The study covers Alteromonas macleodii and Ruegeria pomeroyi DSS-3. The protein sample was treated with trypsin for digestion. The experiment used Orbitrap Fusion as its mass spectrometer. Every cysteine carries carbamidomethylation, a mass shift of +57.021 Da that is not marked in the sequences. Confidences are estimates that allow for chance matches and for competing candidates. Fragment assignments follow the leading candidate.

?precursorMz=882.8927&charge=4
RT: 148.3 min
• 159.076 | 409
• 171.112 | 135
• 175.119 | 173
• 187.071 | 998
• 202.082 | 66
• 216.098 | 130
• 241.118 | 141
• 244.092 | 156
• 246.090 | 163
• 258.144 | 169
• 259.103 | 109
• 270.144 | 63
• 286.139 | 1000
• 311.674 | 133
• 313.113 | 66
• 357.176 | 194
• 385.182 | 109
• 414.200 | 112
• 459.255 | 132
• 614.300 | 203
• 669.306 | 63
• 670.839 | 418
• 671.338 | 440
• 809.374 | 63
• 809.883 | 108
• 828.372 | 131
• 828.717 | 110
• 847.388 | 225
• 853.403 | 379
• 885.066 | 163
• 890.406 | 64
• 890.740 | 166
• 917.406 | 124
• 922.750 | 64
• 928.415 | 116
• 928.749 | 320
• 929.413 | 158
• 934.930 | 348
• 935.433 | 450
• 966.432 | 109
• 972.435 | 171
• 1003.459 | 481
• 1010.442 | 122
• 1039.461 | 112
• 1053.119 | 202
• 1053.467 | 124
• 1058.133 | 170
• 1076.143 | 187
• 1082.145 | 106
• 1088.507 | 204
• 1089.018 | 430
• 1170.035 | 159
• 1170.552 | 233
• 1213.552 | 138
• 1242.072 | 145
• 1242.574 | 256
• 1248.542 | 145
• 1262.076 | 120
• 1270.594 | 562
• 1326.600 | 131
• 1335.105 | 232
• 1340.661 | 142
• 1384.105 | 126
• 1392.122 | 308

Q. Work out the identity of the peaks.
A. 175.119 -> y1 | 311.674 -> y5 2+ | 1170.552 -> y11 | 614.300 -> y12 2+ | 1340.661 -> y13 | 670.839 -> y13 2+ | 809.883 -> y15 2+ | 853.403 -> y16 2+ | 934.930 -> y17 2+ | 1003.459 -> y18 2+ | 669.306 -> y18 3+ | 1088.507 -> y20 2+ | 1170.035 -> y21 2+ | 1213.552 -> y22 2+ | 809.374 -> y22 3+ | 1242.072 -> y23 2+ | 828.372 -> y23 3+ | 1270.594 -> y24 2+ | 847.388 -> y24 3+ | 1335.105 -> y25 2+ | 890.406 -> y25 3+ | 1392.122 -> y26 2+ | 928.415 -> y26 3+ | 1058.133 -> y30 3+ | 187.071 -> b2 | 286.139 -> b3 | 357.176 -> b4 | 414.200 -> b5 | 1262.076 -> y24-NH3 2+ | 1326.600 -> y25-NH3 2+ | 159.076 -> a2 | 258.144 -> a3 | 171.112 -> int(AV) | 202.082 -> int(SN) | 216.098 -> int(AGS) | 244.092 -> int(NE) | 246.090 -> int(NM) | 259.103 -> int(GSN) | 671.338 -> y13 2+ M+1 | 890.740 -> y25 3+ M+1 | 928.749 -> y26 3+ M+1 | 935.433 -> y17 2+ M+1 | 1089.018 -> y20 2+ M+1 | 1242.574 -> y23 2+ M+1

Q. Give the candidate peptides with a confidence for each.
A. DAVAGSNMNEGGSYGIHYSYDLGGGASFEAGYRR (0.99)